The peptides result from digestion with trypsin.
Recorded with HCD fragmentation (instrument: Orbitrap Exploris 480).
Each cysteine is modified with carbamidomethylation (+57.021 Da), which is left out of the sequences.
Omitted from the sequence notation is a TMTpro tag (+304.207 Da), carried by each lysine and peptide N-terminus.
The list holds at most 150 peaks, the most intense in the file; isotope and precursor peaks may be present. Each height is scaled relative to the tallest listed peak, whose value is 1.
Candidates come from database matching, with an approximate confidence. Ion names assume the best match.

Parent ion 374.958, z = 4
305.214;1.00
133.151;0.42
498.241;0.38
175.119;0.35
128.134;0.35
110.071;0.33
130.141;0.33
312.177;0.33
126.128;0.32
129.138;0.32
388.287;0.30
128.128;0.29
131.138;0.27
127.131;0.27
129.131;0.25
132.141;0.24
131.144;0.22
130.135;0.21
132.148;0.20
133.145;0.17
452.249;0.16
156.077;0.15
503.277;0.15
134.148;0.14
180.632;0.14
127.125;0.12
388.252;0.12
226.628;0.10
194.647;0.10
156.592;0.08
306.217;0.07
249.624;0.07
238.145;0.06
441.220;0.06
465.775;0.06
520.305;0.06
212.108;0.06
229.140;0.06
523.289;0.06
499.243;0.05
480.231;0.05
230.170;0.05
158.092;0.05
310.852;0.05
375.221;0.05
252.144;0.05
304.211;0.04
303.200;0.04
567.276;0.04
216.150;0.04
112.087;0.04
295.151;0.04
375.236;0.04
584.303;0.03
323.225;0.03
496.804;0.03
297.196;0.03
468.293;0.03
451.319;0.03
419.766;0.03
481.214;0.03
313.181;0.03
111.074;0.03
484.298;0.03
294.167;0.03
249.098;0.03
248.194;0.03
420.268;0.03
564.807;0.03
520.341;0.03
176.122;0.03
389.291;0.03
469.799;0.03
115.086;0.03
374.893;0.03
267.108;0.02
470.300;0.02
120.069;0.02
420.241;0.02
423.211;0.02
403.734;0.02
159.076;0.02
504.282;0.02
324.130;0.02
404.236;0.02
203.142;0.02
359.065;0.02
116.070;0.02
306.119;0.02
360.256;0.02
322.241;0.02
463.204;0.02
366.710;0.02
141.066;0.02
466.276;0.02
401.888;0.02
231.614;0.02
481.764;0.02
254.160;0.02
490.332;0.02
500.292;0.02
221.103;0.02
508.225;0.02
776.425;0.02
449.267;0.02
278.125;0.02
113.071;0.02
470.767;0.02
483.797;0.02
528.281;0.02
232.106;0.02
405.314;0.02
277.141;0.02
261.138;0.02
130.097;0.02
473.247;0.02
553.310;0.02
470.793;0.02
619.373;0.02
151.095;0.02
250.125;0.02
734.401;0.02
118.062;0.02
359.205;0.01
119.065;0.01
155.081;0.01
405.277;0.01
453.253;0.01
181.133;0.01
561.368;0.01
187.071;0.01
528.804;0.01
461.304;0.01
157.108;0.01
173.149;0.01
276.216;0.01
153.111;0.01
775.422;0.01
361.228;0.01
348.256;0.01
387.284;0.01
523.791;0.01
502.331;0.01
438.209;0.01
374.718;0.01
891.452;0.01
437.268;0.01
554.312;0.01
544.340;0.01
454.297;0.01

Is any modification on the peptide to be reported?
Yes. To be listed: oxidation on M1.

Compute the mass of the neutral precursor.
The calculation (m/z − 1.00728) × 4 returns 1495.803 Da.

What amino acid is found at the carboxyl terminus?
Arginine [R].

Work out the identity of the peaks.
175.119 (y1), 312.177 (y2), 156.592 (y2^2+), 441.220 (y3), 498.241 (y4), 249.624 (y4^2+), 465.775 (y5^2+), 310.852 (y5^3+), 523.289 (y6^2+), 452.249 (b1), 567.276 (b2), 500.292 (b3^2+), 528.804 (b4^2+), 157.108 (y1-H2O), 158.092 (y1-NH3), 294.167 (y2-H2O), 295.151 (y2-NH3), 423.211 (y3-H2O), 212.108 (y3-H2O^2+), 480.231 (y4-H2O), 481.214 (y4-NH3), 503.277 (b2-CH4SO), 306.119 (GEH-H2O internal), 324.130 (GEH internal), 619.373 (KGE internal), 734.401 (DKGE internal), 110.071 (imm. H), 112.087 (imm. R-NH3), 305.214 (cleaved tag), 126.128 (tag reporter), 127.125 (tag reporter), 127.131 (tag reporter), 128.128 (tag reporter), 128.134 (tag reporter), 129.131 (tag reporter), 129.138 (tag reporter), 130.135 (tag reporter), 130.141 (tag reporter), 131.138 (tag reporter), 131.144 (tag reporter), 132.141 (tag reporter), 132.148 (tag reporter), 133.145 (tag reporter), 133.151 (tag reporter), 134.148 (tag reporter), 111.074 (imm. H 13C), 176.122 (y1 13C), 250.125 (y4^2+ 13C), 306.217 (cleaved tag 13C), 313.181 (y2 13C), 453.253 (b1 13C), 466.276 (y5^2+ 13C), 499.243 (y4 13C), 504.282 (b2-CH4SO 13C), 523.791 (y6^2+ 13C)

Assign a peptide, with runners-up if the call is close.
M[+15.9949]DKGEHR - 99%

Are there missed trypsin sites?
1, namely after K3.

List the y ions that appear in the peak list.
y1, y2, y3, y4, y5 and y6.

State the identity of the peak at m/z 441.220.
Identity of m/z 441.220: y3 - the last 3 residues (EHR), charge 1+.

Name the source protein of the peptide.
RNA-binding protein EWS (EWSR1, Q01844), residues 642 to 648.